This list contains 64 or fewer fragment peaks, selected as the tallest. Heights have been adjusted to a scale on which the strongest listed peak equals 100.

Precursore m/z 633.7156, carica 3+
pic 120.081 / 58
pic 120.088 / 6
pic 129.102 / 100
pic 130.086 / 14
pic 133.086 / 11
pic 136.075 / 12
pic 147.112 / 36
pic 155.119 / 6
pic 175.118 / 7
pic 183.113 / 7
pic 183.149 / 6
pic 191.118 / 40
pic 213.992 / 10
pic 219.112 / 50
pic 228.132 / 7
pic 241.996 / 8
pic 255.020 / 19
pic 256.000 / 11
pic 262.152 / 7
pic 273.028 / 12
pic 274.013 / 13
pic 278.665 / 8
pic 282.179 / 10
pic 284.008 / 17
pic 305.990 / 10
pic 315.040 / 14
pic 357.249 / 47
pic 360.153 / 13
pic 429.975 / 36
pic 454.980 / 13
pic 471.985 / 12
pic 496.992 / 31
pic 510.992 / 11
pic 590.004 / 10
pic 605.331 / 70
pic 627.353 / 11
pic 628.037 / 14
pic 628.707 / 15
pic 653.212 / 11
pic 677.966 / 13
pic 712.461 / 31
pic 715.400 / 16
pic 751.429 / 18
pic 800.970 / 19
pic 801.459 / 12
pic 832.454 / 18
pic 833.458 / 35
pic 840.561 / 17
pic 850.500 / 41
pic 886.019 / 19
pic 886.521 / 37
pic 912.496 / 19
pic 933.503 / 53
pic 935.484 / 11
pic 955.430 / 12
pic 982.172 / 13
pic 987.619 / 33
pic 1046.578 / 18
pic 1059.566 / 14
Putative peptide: KAVVNDATIFKLELPLK
Probability: 0.99
Competing matches: none found
Error: +0.5 ppm
Bonds covered: 11 of 16
Source protein: Cullin-5 (CUL5, Q93034)
Species: Homo sapiens
Precursor neutral mass: 1898.125 Da
What each peak is:
- 120.081: imm. F
- 129.102: y1-H2O
- 130.086: y1-NH3
- 147.112: y1
- 183.113: b2-NH3
- 282.179: b3-NH3
- 357.249: y3
- 627.353: b6
- 628.037: precursor-NH3^3
- 712.461: y6
- 715.400: b13^2
- 751.429: y13^2
- 800.970: y14^2
- 840.561: y7
- 850.500: y15^2
- 886.019: y16^2
- 886.521: y16^2 M+1
- 987.619: y8
- 1059.566: b10

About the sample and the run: Source species: Homo sapiens. Ion dissociation was performed by HCD.